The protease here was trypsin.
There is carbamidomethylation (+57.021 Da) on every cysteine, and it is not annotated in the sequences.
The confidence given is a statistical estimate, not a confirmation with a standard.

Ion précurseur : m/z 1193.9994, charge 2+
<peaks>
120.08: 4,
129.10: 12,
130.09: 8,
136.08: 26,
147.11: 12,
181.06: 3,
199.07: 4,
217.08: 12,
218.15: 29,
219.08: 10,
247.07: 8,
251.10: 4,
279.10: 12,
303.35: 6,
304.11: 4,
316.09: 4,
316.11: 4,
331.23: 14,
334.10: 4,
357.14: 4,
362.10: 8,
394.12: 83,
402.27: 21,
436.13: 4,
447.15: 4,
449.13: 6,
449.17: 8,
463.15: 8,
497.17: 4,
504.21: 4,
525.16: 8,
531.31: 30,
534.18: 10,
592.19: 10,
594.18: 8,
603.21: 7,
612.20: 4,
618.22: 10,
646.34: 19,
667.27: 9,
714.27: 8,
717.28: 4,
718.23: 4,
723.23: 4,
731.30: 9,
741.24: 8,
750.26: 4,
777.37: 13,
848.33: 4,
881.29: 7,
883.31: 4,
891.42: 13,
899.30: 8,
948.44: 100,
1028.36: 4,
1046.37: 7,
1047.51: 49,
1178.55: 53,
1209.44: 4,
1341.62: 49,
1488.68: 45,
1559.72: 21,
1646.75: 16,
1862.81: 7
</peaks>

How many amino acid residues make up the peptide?
Its length is 21 residues.

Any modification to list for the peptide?
Yes, the peptide bears oxidation on M4.

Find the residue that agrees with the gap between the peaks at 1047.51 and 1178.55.
The interval measures 131.04 and matches methionine (M), residue mass 131.04.

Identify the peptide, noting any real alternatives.
#1 YDDM[Oxidation]SEAAFYMVGNMDEAIAK, 99%

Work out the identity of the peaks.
[(120.08, "immonium F"), (129.10, "y1-H2O"), (130.09, "y1-NH3"), (136.08, "immonium Y"), (147.11, "y1"), (199.07, "internal SE-H2O"), (217.08, "internal SE"), (218.15, "y2"), (219.08, "internal MD-CO"), (247.07, "internal MD"), (251.10, "a2"), (279.10, "b2"), (316.11, "internal DEA"), (331.23, "y3"), (394.12, "b3"), (402.27, "y4"), (447.15, "internal MDEA"), (531.31, "y5"), (646.34, "y6"), (777.37, "y7"), (881.29, "b8-H2O"), (891.42, "y8"), (899.30, "b8"), (948.44, "y9"), (1028.36, "b9-H2O"), (1046.37, "b9"), (1047.51, "y10"), (1178.55, "y11"), (1209.44, "b10"), (1341.62, "y12"), (1488.68, "y13"), (1559.72, "y14")]

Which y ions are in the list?
y1, y2, y3, y4, y5, y6, y7, y8, y9, y10, y11, y12, y13 and y14.

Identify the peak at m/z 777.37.
The signal at m/z 777.37 is annotated y7: the last 7 residues (MDEAIAK), charge 1+.

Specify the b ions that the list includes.
b2, b3, b8, b9 and b10.